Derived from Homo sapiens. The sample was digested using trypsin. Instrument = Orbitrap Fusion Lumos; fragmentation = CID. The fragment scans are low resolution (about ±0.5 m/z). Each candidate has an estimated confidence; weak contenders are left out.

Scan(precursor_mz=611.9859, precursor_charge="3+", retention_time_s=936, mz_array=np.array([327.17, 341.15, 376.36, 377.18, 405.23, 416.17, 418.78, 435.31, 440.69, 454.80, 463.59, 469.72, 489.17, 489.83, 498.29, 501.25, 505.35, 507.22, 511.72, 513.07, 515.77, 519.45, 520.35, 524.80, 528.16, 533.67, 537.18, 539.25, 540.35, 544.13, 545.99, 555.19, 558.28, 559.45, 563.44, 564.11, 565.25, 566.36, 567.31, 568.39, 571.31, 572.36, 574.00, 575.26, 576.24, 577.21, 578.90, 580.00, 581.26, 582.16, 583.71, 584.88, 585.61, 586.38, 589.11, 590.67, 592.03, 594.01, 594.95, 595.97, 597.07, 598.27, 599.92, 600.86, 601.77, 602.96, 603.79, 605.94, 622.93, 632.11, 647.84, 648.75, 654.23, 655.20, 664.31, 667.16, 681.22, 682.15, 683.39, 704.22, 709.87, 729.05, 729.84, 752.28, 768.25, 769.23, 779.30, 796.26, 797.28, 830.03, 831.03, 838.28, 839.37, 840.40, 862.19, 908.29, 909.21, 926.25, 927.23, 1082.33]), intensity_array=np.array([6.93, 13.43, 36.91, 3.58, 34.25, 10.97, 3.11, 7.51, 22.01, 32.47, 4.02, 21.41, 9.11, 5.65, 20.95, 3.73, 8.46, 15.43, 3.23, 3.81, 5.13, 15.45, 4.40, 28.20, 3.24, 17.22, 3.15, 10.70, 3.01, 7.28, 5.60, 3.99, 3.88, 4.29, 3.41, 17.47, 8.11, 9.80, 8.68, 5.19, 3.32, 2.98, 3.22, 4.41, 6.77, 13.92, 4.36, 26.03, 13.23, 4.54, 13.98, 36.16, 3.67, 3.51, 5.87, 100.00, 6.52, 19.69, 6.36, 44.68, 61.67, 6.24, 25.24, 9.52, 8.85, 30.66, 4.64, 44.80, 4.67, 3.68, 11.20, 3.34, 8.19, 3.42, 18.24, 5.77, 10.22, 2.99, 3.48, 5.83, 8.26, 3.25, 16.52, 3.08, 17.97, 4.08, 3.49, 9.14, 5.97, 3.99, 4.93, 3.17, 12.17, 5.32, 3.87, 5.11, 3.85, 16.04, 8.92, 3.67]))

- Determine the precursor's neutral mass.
  With 1.00728 as the proton mass, (m/z − 1.00728) × 3 = 1832.936 Da.

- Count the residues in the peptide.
  It has 14 residues.

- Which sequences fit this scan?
  [TMT6plex]-ADAGHAGVSANM[Oxidation]MK[TMT6plex] (high)

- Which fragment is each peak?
  376.36 y1 | 507.22 y2 | 654.23 y3 | 768.25 y4 | 839.37 y5 | 926.25 y6 | 1082.33 y8 | 577.21 y9^2 | 709.87 y12^2 | 416.17 b2 | 544.13 b4 | 681.22 b5 | 341.15 b5^2 | 752.28 b6 | 405.23 b7^2 | 454.80 b8^2 | 498.29 b9^2 | 533.67 b10^2 | 590.67 b11^2 | 664.31 b12^2 | 729.84 b13^2 | 524.80 b10-18^2 | 489.17 y2-18 or b9-18^2 | 605.94 precursor-18^3 | 377.18 y1 isotope | 655.20 y3 isotope | 682.15 b5 isotope | 769.23 y4 isotope | 840.40 y5 isotope | 927.23 y6 isotope

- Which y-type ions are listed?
  y1, y2, y3, y4, y5, y6, y8, y9 and y12.